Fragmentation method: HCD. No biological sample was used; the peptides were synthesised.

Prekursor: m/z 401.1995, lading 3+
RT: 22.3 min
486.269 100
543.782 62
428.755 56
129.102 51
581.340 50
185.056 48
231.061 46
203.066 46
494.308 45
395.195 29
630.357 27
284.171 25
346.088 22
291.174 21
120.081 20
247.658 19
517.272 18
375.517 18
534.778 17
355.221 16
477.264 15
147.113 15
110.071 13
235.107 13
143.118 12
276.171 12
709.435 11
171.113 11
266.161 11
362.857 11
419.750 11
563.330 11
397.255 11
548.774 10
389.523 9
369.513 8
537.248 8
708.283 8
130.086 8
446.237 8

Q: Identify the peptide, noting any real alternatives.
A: DDDFKSPLHK
Match probability: 0.99

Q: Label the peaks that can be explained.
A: 110.071 (Imm-H) | 120.081 (Imm-F) | 129.102 (y1-H2O) | 130.086 (y1-NH3) | 147.113 (y1) | 203.066 (a2) | 231.061 (b2) | 247.658 (y4²⁺) | 266.161 (y2-H2O) | 276.171 (internal FK) | 284.171 (y2) | 291.174 (y5²⁺) | 346.088 (b3) | 355.221 (y6²⁺) | 362.857 (y9³⁺) | 395.195 (p-H2O³⁺) | 397.255 (y3) | 419.750 (y7-H2O²⁺) | 428.755 (y7²⁺) | 477.264 (y8-H2O²⁺) | 486.269 (y8²⁺) | 494.308 (y4) | 534.778 (y9-H2O²⁺) | 543.782 (y9²⁺) | 563.330 (y5-H2O) | 581.340 (y5) | 708.283 (b6) | 709.435 (y6)